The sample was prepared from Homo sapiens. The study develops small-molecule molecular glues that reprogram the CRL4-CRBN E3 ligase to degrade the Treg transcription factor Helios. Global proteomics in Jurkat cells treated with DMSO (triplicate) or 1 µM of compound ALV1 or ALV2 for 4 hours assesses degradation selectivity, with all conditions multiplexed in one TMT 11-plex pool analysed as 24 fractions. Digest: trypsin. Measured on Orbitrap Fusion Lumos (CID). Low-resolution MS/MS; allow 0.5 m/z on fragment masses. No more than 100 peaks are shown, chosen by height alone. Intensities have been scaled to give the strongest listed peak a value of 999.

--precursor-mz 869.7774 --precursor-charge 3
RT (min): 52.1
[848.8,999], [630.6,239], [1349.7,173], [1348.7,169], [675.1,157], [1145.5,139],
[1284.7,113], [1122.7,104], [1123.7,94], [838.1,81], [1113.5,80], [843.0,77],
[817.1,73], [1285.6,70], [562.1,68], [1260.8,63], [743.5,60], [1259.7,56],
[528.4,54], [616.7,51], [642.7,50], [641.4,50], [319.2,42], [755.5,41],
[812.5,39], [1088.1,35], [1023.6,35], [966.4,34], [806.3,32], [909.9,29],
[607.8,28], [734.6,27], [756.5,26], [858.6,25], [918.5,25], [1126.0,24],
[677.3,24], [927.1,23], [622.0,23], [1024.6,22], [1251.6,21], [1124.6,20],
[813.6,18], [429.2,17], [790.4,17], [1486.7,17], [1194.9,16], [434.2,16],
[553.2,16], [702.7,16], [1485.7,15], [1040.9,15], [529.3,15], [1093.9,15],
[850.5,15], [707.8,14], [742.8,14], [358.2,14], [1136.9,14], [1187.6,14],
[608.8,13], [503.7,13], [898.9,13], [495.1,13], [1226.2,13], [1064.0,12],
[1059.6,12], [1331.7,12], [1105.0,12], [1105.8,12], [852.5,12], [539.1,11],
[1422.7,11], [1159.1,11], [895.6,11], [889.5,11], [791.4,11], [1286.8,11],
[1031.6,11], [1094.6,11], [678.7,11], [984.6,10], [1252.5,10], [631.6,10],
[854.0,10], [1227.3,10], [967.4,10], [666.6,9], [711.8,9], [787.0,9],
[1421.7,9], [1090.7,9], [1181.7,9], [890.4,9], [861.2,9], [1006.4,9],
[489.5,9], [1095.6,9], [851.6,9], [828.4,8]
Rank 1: [+229.1629]-QAVINGPNVHPGASM[+15.9949]VINEDGSR (0.99)
Mass error: +1.1 ppm
Intensity explained: 34%
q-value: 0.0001
Source protein: DNA-directed RNA polymerase I subunit RPA1 (POLR1A, O95602)
Protein positions: 482-504
Measured neutral mass: 2606.310 Da
Fragment ions:
m/z 319.2: y3
m/z 528.4: b3
m/z 529.3: b3 13C
m/z 630.6: b10++
m/z 641.4: b4
m/z 675.1: y13++
m/z 677.3: y6
m/z 755.5: b5
m/z 756.5: b5 13C
m/z 812.5: b6
m/z 813.6: b6 13C
m/z 927.1: y18++
m/z 1023.6: b8
m/z 1024.6: b8 13C
m/z 1122.7: b9
m/z 1145.5: b20++
m/z 1251.6: y12
m/z 1252.5: y12 13C
m/z 1259.7: b10
m/z 1348.7: y13
m/z 1349.7: y13 13C